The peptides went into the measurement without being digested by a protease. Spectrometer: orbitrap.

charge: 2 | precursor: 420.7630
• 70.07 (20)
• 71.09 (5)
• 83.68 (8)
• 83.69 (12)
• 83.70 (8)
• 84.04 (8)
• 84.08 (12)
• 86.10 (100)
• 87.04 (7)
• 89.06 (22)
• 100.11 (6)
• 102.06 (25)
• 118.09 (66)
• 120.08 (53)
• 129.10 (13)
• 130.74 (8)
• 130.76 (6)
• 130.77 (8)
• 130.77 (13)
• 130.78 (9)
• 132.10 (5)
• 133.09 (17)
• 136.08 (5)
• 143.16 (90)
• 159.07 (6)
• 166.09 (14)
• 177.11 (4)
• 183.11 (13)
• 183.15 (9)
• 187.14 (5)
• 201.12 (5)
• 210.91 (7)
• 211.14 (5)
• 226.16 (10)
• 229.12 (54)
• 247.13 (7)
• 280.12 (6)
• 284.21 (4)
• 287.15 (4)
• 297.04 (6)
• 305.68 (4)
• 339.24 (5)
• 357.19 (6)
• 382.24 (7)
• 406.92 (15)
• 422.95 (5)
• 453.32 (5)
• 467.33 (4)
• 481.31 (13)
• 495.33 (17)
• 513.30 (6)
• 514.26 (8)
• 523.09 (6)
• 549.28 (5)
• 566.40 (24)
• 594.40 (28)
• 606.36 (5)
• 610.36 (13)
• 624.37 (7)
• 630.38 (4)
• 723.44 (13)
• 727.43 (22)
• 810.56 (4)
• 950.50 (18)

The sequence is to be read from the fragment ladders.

The neutral mass of the precursor (m/z 420.7630, 2+) is 839.511 Da.

Series: y; read from: C-terminus; start: water plus a proton (19.018):
y1 118.09: +99.07 = V
y2 247.13: +129.04 = E
y 630.38: +383.25 = a gap (residues unknown)
y 727.43: +97.05 = P
Last y ion to whole peptide (MH+): 113.09 = L/I

b ions: N-terminus first, starting mass one proton (1.007):
b2 211.14: +210.13 = maybe L/I + P; order not shown
b3 339.24: +128.10 = K
b 495.33: +156.09 = maybe R, or G + V; order not shown
b 594.40: +99.07 = V
b 723.44: +129.04 = E
From the last b ion to the whole peptide (MH+ - H2O): 99.07 = V

From these steps alone: LPK<gap 156.09>VEV. Each L may be isoleucine.

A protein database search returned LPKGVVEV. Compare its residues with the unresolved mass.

GV accounts for the 156.09 gap (calc. 156.090).
Total: 839.512 Da calculated, 839.511 Da from the precursor.

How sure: firm, 99%
Peak annotations: imm(P) at 70.07, imm(E-H2O) at 84.04, imm(K-NH3) at 84.08, imm(L/I) at 86.10, imm(E) at 102.06, y1 at 118.09, a2 at 183.15, b2 at 211.14, y2-H2O at 229.12, y2 at 247.13, b3 at 339.24, int(PKGV) at 382.24, a5 at 467.33, int(PKGVV) at 481.31, b5 at 495.33, a6 at 566.40, b6 at 594.40, int(PKGVVE) at 610.36, y6 at 630.38, b7 at 723.44, y7 at 727.43